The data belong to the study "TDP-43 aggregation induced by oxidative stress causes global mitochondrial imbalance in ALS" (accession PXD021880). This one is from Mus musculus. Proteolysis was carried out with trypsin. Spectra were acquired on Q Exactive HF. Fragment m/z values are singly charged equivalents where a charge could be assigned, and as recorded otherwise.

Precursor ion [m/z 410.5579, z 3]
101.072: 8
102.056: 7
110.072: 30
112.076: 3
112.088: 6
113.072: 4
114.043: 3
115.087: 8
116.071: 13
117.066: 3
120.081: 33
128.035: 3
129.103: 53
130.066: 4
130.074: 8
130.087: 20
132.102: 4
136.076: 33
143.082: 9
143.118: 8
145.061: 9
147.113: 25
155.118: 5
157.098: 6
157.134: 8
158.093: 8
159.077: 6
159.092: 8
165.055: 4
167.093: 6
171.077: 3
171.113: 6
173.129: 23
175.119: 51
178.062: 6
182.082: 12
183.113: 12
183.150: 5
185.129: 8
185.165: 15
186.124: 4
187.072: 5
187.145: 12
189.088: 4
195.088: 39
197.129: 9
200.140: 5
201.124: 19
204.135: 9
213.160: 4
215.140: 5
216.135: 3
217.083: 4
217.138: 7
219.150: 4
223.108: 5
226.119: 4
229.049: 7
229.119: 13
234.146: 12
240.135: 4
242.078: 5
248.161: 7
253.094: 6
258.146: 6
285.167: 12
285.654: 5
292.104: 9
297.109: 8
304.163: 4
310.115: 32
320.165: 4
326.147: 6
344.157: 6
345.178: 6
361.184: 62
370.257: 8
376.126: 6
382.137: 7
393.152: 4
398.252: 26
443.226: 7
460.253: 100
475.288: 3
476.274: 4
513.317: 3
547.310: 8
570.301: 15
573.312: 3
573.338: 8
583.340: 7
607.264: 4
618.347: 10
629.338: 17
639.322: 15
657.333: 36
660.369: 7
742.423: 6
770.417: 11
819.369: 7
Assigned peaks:
y_1 +R 175.119
y_2 +E 304.163
y_3 +G 361.184
y_4 +V 460.253
y_5 +I 573.338
y_6 +S 660.369
b_2 +RQ 285.167
b_3 +L 398.252
b_4 +D[Carbamidomethyl] 570.301
b_4++ 285.654
b_5 +S 657.333
b_6 +I 770.417
y_1-NH3 158.093
y_3-NH3 344.157
y_4-NH3 443.226
b_5-H2O 639.322
b_5-H2O++ 320.165
a_3 370.257
a_5 629.338
a_6 742.423
imm Q 101.072
imm E 102.056
imm R-NH3 112.088
Possible identities:
1. RQLD[Carbamidomethyl]SIVGER | high
Mods: carbamidomethylation on D4; Theoretical neutral mass: 1228.6524 Da; Precursor mass error: -0.4 ppm